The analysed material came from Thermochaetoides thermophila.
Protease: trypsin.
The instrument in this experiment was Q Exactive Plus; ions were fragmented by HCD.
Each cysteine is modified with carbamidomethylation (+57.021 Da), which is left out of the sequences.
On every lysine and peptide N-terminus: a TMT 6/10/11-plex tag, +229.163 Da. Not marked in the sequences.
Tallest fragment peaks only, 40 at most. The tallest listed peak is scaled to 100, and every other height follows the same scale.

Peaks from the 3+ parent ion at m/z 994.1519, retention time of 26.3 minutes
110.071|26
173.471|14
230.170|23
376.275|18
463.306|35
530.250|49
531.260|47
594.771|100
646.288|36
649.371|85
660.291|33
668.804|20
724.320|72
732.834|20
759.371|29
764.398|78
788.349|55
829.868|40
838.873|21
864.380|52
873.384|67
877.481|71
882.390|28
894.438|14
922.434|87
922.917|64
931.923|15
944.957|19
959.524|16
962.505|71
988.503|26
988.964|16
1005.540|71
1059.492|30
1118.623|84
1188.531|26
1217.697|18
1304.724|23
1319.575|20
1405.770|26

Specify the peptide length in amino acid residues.
A total of 22 residues.

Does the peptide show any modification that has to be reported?
Yes. Modification list: deamidation on N3.

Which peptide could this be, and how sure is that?
EGN(deam)DLYHEMQQTSVIQLDGESK
Assignment confidence: 95%
Other possibilities: nothing close

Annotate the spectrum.
y1 = 376.275 | y2 = 463.306 | y4 = 649.371 | y5 = 764.398 | y6 = 877.481 | y7 = 1005.540 | y8 = 1118.623 | y9 = 1217.697 | y10 = 1304.724 | y11 = 1405.770 | b3 = 531.260 | b4 = 646.288 | b5 = 759.371 | b6 = 922.434 | b7 = 1059.492 | b7²⁺ = 530.250 | b8 = 1188.531 | b8²⁺ = 594.771 | b9 = 1319.575 | b9²⁺ = 660.291 | b10²⁺ = 724.320 | b11²⁺ = 788.349 | b12²⁺ = 838.873 | b13²⁺ = 882.390 | b14²⁺ = 931.923 | b12-H2O²⁺ = 829.868 | b13-H2O²⁺ = 873.384 | b14-H2O²⁺ = 922.917 | a6 = 894.438 | immonium H = 110.071 | cleaved tag = 230.170

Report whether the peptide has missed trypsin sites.
None.

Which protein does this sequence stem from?
ATP synthase subunit beta (CTHT_0006240, G0RYC9, Chaetomium thermophilum), residues 235 to 256.

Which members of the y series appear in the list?
y1, y2, y4, y5, y6, y7, y8, y9, y10 and y11.

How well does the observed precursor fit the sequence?
The computed m/z is 994.1585; the error is therefore -6.7 ppm.